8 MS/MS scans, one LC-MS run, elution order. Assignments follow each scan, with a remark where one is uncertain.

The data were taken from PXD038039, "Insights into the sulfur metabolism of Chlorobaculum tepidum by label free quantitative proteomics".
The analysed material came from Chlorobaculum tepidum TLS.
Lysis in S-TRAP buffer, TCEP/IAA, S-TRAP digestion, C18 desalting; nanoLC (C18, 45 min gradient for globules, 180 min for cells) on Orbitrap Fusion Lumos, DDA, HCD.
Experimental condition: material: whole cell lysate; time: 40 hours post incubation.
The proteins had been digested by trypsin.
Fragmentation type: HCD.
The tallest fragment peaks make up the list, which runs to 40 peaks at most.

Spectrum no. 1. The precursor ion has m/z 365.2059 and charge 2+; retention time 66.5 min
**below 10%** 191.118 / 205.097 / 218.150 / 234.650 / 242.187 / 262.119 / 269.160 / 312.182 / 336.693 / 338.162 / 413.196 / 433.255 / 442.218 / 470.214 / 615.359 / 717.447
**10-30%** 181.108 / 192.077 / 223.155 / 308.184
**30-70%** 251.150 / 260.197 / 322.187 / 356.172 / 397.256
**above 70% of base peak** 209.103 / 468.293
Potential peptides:
- GGFAHLK - 99%
Mods: none
Chemical formula: C34H52N10O8
Species: Chlorobaculum tepidum
Observed mass: 728.397 Da
Specificity: one end was not made by the enzyme
Matched peaks: 234.650 is y4 2+ | 242.187 is y2-H2O | 260.197 is y2 | 262.119 is b3 | 308.184 is y5 2+ | 322.187 is int AHL | 336.693 is y6 2+ | 356.172 is int FAH | 397.256 is y3 | 413.196 is int GFAH | 442.218 is a5 | 468.293 is y4 | 470.214 is b5 | 615.359 is y5

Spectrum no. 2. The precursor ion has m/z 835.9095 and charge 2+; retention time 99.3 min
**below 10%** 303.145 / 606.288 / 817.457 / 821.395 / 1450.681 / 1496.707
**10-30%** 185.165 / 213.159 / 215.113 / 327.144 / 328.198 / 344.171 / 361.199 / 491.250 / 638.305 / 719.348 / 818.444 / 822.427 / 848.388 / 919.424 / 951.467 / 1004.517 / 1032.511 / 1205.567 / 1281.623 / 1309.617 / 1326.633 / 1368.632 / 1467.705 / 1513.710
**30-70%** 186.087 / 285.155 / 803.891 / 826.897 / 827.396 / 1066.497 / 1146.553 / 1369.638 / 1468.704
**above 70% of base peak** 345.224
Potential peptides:
- NAVYRDEAINYWR with an M+1 precursor - 99%
Mods: none
Chemical formula: C75H108N22O22
Species: Chlorobaculum tepidum
Observed mass: 1669.804 Da (M+1 peak)
Matched peaks: 186.087 is b2 | 285.155 is b3 | 344.171 is y2-NH3 | 361.199 is y2 | 638.305 is y4 | 719.348 is b6 | 822.427 is y6 | 826.897 is precursor-NH3 2+ | 827.396 is precursor-NH3 2+ isotope | 848.388 is b7 | 919.424 is b8 | 951.467 is y7 | 1004.517 is a9 | 1032.511 is b9 | 1066.497 is y8 | 1146.553 is b10 | 1205.567 is y9-NH3 | 1281.623 is a11 | 1309.617 is b11 | 1368.632 is y10-NH3 | 1369.638 is y10-NH3 isotope | 1467.705 is y11-NH3 | 1468.704 is y11-NH3 isotope

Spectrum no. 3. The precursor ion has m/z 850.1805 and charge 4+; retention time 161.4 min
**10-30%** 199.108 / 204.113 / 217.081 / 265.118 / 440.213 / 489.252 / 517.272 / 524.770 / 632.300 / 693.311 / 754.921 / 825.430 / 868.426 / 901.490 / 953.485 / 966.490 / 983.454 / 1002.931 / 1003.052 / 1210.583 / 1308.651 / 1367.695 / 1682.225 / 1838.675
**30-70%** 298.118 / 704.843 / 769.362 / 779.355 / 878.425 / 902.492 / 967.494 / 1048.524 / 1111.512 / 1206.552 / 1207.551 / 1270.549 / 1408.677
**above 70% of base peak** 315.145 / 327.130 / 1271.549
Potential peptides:
- TPAAPDPEVVALASEQLGLEPTVQDVHDINDR with an M+1 precursor - 90%
Mods: none
Chemical formula: C146H234N40O53
Species: Chlorobaculum tepidum
Observed mass: 3396.693 Da (M+1 peak)
Matched peaks: 199.108 is b2 | 517.272 is y4 | 632.300 is y5 | 704.843 is y12 2+ | 769.362 is y6 | 779.355 is b8 | 868.426 is y7 | 878.425 is b9 | 983.454 is y8 | 1048.524 is b11 | 1111.512 is y9 | 1210.583 is y10 | 1408.677 is y12

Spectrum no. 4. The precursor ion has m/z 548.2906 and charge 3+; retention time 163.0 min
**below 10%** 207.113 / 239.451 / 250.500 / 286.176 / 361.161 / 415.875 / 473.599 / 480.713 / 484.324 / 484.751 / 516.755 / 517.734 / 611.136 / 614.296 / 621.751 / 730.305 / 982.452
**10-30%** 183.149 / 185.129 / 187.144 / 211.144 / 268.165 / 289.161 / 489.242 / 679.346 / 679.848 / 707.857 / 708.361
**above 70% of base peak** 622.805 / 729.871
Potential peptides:
- AITLPIFYNVAEGGR + a sodium ion in place of a proton (+21.982 Da) (site open) - 40%
Observed mass: 1641.850 Da
Matched peaks: 183.149 is int LP-CO | 185.129 is b2 | 211.144 is int LP | 268.165 is b3-H2O | 286.176 is b3 | 289.161 is y3 | 517.734 is y9 2+ | 614.296 is y11-NH3 2+ | 622.805 is y11 2+ | 679.346 is y12 2+ | 679.848 is y12 2+ isotope | 729.871 is y13 2+

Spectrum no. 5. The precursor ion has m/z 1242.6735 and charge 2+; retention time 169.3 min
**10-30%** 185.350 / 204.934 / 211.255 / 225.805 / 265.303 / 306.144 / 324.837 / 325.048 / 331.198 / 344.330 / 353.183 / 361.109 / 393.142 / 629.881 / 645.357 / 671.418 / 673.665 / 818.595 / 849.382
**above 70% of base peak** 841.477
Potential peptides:
- ISAFVQLQLEEAEALPVTVNPSK with an M+1 precursor - 60%
Observed mass: 2483.332 Da (M+1 peak)
Matched peaks: 306.144 is int SAF | 331.198 is y3 | 645.357 is y6 | 841.477 is y8

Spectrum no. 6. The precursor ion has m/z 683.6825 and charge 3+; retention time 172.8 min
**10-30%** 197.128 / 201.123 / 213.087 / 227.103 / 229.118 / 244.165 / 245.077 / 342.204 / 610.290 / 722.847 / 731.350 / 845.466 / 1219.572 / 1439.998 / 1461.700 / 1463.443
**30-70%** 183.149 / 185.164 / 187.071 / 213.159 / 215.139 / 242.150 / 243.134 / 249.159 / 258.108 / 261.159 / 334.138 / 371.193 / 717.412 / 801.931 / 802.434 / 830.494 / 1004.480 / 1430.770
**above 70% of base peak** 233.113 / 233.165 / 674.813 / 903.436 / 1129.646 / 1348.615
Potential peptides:
- YLNFHEVTSQELQLLVD with an M+1 precursor - 90%
Mods: none
Chemical formula: C93H142N22O30
Species: Chlorobaculum tepidum
Observed mass: 2048.026 Da (M+1 peak)
Matched peaks: 233.113 is y2 | 249.159 is a2 | 371.193 is int QEL | 610.290 is b10 2+ | 674.813 is b11 2+ | 722.847 is b12-NH3 2+ | 731.350 is b12 2+ | 903.436 is b7 | 1004.480 is b8 | 1219.572 is b10 | 1348.615 is b11 | 1461.700 is b12

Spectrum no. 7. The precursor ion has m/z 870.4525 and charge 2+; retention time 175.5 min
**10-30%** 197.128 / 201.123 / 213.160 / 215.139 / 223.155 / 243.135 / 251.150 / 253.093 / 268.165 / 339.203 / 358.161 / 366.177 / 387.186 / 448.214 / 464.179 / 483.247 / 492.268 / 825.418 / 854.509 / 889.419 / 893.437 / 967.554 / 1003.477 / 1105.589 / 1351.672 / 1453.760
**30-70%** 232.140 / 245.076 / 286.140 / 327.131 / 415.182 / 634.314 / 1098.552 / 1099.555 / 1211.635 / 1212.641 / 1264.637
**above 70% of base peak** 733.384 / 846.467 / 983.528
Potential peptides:
- GLDELLDHIVSVSEGR with an M+1 precursor - 99%
Mods: none
Chemical formula: C74H123N21O27
Species: Chlorobaculum tepidum
Observed mass: 1738.890 Da (M+1 peak)
Matched peaks: 213.160 is int IV | 215.139 is int EL-CO | 223.155 is int HI-CO | 232.140 is y2 | 243.135 is int EL | 245.076 is int DE | 251.150 is int HI | 253.093 is int DH | 286.140 is b3 | 358.161 is int LDE | 366.177 is int LDH | 387.186 is a4 | 415.182 is b4 | 448.214 is y4 | 492.268 is y9 2+ | 634.314 is y6 | 733.384 is y7 | 846.467 is y8 | 893.437 is b8 | 983.528 is y9 | 1098.552 is y10 | 1099.555 is y10 isotope | 1105.589 is b10 | 1211.635 is y11 | 1212.641 is y11 isotope | 1453.760 is y13

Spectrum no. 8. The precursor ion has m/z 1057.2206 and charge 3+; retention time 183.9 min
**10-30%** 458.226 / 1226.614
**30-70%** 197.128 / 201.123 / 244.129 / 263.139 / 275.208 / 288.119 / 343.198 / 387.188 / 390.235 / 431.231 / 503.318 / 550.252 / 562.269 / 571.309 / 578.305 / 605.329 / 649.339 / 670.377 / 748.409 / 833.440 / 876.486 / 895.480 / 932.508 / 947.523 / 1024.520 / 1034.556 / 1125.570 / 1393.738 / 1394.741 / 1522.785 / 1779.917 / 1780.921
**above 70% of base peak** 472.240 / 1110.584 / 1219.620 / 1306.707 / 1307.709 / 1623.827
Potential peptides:
- DLKDVVYVTADVAGVTESPVYAMLELDKK with an M+1 precursor - 98%
Mods: none
Chemical formula: C142H230N32O47S
Species: Chlorobaculum tepidum
Observed mass: 3168.640 Da (M+1 peak)
Matched peaks: 197.128 is int PV | 201.123 is a2 | 244.129 is int KD | 263.139 is int VY | 275.208 is y2 | 288.119 is int TAD | 343.198 is int KDV | 387.188 is int VTAD | 390.235 is y3 | 431.231 is int PVYA | 472.240 is b4 | 503.318 is y4 | 562.269 is int PVYAM | 571.309 is b5 | 605.329 is y10 2+ | 670.377 is b6 | 833.440 is b7 | 876.486 is y7 | 932.508 is b8 | 947.523 is y8 | 1024.520 is y19-NH3 2+ | 1110.584 is y9 | 1219.620 is b11 | 1306.707 is y11 | 1307.709 is y11 isotope | 1393.738 is y12 | 1394.741 is y12 isotope | 1522.785 is y13 | 1623.827 is y14 | 1779.917 is y16 | 1780.921 is y16 isotope